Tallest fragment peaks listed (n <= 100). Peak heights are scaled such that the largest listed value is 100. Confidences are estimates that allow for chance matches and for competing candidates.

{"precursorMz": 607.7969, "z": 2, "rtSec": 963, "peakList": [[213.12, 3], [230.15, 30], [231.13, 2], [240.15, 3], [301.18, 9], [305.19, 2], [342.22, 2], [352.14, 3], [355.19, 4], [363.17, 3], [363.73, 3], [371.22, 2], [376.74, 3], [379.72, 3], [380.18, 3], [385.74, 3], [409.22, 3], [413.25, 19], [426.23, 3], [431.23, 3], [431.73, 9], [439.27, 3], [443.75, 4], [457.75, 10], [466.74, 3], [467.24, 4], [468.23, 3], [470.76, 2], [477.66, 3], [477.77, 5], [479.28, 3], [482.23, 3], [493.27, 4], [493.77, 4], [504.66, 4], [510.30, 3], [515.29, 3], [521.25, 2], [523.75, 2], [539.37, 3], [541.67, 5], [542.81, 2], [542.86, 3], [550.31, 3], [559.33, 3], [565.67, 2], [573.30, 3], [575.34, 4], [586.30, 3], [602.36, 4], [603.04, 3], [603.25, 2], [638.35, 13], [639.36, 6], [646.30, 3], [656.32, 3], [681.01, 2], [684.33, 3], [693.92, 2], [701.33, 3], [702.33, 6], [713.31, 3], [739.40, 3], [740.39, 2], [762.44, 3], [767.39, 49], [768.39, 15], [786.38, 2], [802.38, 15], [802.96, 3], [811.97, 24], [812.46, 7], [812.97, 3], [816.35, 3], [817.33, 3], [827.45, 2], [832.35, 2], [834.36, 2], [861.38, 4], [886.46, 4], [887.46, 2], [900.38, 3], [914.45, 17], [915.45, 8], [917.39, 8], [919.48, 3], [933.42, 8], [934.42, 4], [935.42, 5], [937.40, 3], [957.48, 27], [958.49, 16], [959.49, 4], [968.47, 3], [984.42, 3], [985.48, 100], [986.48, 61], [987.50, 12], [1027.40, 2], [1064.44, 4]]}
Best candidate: NRAAPGAEFAPN (firm)
Mods: none | Molecular formula: C52H79N17O17 | Monoisotopic mass: 1213.5840 Da | Mass error: -3.9 ppm | Intensity explained: 57% | Backbone bonds with an ion: 7 of 11 | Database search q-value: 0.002 | Specificity: one end was not made by the enzyme | Order not fixed by the main ion series: N1-A3, G6-A7, P11-N12
Explained peaks:
230.15: y2
301.18: y3
802.38: y8
342.22: b3
413.25: b4
510.30: b5
638.35: b7
767.39: b8
914.45: b9
457.75: b9²⁺
985.48: b10
213.12: y2-NH3
431.23: y4-NH3
493.27: b5-NH3
550.31: b6-NH3
968.47: b10-NH3
957.48: a10
639.36: b7 iso1
768.39: b8 iso1
915.45: b9 iso1
986.48: b10 iso1

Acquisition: The sample material stems from Homo sapiens. Sample conditions: material: neural retina; clinical group: healthy (no visual impairment). Proteolysis: chymotrypsin. Measurements were performed with timsTOF Pro 2 as the instrument. Fragment m/z values are accurate only to about 0.5.